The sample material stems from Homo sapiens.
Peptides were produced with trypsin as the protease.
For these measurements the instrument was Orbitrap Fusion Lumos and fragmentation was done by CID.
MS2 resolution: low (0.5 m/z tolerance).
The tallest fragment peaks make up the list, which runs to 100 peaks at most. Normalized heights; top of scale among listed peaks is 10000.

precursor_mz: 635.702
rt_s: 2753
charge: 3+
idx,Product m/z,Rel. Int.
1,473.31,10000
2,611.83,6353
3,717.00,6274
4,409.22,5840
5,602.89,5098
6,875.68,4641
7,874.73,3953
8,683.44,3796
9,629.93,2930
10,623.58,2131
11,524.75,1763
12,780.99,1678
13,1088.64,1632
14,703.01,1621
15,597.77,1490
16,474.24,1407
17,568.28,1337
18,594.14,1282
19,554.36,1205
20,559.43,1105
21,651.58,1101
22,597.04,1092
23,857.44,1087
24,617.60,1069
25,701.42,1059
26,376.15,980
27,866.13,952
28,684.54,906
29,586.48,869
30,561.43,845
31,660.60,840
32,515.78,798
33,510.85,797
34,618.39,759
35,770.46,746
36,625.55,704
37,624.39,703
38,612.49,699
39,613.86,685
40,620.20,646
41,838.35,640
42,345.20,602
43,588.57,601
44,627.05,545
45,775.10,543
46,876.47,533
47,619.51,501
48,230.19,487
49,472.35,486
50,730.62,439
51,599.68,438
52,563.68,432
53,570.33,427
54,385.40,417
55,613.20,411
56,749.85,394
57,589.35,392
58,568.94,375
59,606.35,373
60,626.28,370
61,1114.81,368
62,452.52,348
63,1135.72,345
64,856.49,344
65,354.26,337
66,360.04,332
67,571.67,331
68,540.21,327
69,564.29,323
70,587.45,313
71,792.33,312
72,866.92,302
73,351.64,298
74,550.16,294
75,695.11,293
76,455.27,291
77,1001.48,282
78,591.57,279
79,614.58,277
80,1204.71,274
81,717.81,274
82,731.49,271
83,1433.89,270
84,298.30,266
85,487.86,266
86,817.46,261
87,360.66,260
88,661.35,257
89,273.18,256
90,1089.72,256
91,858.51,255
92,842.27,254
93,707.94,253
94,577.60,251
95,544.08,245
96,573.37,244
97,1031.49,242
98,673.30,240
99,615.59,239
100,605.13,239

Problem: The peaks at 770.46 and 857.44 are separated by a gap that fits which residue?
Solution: The gap amounts to 86.98; the matching residue is serine (S) at residue mass 87.03.

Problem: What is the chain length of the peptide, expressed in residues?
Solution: Length: 12 residues.

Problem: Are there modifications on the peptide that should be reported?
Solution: Yep: a TMT 6/10/11-plex tag on the N-terminus, a TMT 6/10/11-plex tag on K2 and a TMT 6/10/11-plex tag on K12.

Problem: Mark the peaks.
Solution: 376.15 is y1 +K(+229.16), 473.31 is y2 +P, 586.48 is y3 +L, 683.44 is y4 +P, 770.46 is y5 +S, 857.44 is y6 +S, 1001.48 is y8 +GS, 1088.64 is y9 +S, 780.99 is y11++ +K(+229.16)D, 345.20 is b1 +(+229.16)-D, 817.46 is b3 +K(+229.16)D, 409.22 is b3++, 524.75 is b6++ +SGS, 1135.72 is b7 +S, 568.28 is b7++, 611.83 is b8++ +S, 660.60 is b9++ +P, 717.00 is b10++ +L, 559.43 is b7-H2O++, 651.58 is b9-H2O++, 629.93 is p-H2O+++, 474.24 is y2 iso1, 587.45 is y3 iso1, 684.54 is y4 iso1, 858.51 is y6 iso1, 1089.72 is y9 iso1

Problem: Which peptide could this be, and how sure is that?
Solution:
1. (+229.16)-DK(+229.16)DSGSSSPLPK(+229.16) - 0.99

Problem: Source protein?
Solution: Glucocorticoid-induced transcript 1 protein (GLCCI1, Q86VQ1), residues 391 to 402.

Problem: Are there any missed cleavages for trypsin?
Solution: n = 1; after K2.